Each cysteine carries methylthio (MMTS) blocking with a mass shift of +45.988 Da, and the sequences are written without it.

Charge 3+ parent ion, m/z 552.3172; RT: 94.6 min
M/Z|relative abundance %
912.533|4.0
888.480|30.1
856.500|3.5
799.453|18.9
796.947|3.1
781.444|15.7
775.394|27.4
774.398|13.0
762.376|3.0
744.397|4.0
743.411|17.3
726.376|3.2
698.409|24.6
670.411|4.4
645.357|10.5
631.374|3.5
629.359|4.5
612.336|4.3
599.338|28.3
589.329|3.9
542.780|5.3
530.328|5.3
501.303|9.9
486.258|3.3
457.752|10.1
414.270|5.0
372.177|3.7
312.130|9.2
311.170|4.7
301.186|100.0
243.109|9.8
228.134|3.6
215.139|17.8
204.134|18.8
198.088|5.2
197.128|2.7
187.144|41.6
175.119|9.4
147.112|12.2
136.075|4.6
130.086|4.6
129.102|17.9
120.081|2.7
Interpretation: KVEELVTLNQSIPGK
Assignment confidence: very high
Mods: none | Elemental formula: C73H127N19O24 | Precursor error: -0.2 ppm | Intensity explained: 70% | Cleavages seen: 11 of 14 | Organism: Saccharomyces cerevisiae | Residues whose order the peaks leave open: K1-E4
Peak annotations: {"y1": 147.112, "y2": 204.134, "y3": 301.186, "y4": 414.270, "y5": 501.303, "y6": 629.359, "y7": 743.411, "b4": 486.258, "b5": 599.338, "b6": 698.409, "b7": 799.453, "b8": 912.533, "y1-H2O": 129.102, "y1-NH3": 130.086, "y6-NH3": 612.336, "y7-NH3": 726.376, "b7-H2O": 781.444, "a6": 670.411, "internal-TL-CO": 187.144, "internal-TL-H2O": 197.128, "internal-TL": 215.139, "internal-LN": 228.134, "internal-NQ": 243.109, "internal-EEL": 372.177}

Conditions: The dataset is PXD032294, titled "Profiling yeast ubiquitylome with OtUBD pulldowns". The sample originates from Saccharomyces cerevisiae. Conditions of this sample: material: whole cell lysate, affinity pulldown eluate; medium: YPD; time: mid-exponential phase. Proteolysis: trypsin. Which instrument? Q Exactive.